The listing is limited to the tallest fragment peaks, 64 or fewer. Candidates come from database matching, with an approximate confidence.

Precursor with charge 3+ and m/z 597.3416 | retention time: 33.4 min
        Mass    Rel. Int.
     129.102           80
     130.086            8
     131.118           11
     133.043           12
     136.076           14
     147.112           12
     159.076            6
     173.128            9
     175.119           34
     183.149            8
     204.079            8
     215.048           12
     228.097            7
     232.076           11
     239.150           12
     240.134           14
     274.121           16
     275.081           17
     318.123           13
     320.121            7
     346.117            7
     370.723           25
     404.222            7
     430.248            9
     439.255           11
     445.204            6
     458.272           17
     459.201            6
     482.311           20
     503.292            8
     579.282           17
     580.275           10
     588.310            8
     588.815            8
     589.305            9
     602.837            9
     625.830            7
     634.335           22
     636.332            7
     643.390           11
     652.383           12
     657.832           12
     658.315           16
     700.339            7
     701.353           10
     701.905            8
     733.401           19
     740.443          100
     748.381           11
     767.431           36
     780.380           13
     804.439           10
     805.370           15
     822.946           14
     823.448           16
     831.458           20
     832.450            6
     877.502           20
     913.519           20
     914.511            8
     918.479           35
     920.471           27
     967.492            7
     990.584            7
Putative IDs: {"KQMVVDVLHPGKPSVR": "high, 99%"}
Modified residues: none | Elemental formula: C79H136N24O21S | Matched intensity: 39% | Protein: 40S ribosomal protein S24 (100122507, A0A7M7G9D2) | Order not fixed by the main ion series: V5-V7, G11-K12, P13-V15
Matched peaks:
740.443 y7
767.431 y14^2
175.119 y1
370.723 y7^2
831.458 y15^2
877.502 y8
913.519 b8
458.272 y4
823.448 y15-NH3^2 13C
822.946 y15-NH3^2
240.134 b2-NH3
652.383 y12^2
239.150 b2-H2O
643.390 y6
439.255 y8^2
430.248 y8-H2O^2
701.905 y13^2
990.584 y9

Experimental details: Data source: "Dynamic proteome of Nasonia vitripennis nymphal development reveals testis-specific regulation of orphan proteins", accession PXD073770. This sample is of Nasonia vitripennis origin. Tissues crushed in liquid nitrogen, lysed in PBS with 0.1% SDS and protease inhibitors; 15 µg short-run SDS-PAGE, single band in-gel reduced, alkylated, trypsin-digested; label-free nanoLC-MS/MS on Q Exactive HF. Proteins were subjected to digestion with trypsin. The instrument used was Q Exactive HF.